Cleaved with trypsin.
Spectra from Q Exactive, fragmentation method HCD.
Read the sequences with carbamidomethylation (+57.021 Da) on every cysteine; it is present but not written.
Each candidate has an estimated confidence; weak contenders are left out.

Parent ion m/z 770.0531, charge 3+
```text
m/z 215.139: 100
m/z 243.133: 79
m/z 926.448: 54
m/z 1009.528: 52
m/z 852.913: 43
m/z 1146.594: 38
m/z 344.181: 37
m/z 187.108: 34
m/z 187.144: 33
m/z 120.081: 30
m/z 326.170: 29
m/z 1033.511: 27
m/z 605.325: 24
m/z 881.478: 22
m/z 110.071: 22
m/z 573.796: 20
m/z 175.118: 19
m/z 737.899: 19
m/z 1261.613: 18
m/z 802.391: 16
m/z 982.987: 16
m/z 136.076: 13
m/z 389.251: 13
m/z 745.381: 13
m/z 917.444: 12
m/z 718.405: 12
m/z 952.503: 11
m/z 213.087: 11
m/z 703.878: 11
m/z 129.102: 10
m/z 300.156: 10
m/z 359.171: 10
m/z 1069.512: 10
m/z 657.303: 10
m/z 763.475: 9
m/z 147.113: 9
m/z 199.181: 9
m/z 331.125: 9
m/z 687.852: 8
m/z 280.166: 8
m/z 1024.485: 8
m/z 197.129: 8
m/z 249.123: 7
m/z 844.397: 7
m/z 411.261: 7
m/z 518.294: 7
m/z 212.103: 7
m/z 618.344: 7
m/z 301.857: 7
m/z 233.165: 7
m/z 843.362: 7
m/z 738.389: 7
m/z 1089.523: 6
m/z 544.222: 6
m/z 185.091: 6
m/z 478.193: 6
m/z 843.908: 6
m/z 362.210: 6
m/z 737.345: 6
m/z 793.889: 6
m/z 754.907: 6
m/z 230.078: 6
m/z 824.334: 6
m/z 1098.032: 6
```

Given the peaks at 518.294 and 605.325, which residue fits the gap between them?
Observed 87.031, residue mass 87.032, matched to serine (S).

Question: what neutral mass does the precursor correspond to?
2307.137 Da = 3 × (m/z − 1.00728).

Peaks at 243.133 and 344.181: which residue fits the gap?
The interval measures 101.048 and matches threonine (T), residue mass 101.048.

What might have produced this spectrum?
IETLFTNDLDHGAYISETLR, confident, 99%

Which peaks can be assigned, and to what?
{"imm. H": 110.071, "imm. F": 120.081, "imm. Y": 136.076, "y1": 175.118, "a2": 215.139, "internal-ND": 230.078, "b2": 243.133, "internal-FT": 249.123, "b3-H2O": 326.170, "internal-TND": 331.125, "b3": 344.181, "y3": 389.251, "internal-FTND": 478.193, "y4": 518.294, "y10^2": 573.796, "y5": 605.325, "y12^2": 687.852, "y6": 718.405, "y14^2": 802.391, "b15-NH3^2": 843.908, "y15-NH3^2": 844.397, "y15^2": 852.913, "y7": 881.478, "y16-H2O^2": 917.444, "y16^2": 926.448, "y8": 952.503, "y17^2": 982.987, "y9": 1009.528, "y18^2": 1033.511, "y19-NH3^2": 1089.523, "y19^2": 1098.032, "y10": 1146.594, "y11": 1261.613}

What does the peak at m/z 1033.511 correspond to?
m/z 1033.511 is identified as y18^2, representing the last 18 residues (TLFTNDLDHGAYISETLR), charge 2+.

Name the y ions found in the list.
y1, y3, y4, y5, y6, y7, y8, y9, y10, y11, y12, y14, y15, y16, y17, y18 and y19.

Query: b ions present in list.
b2 and b3.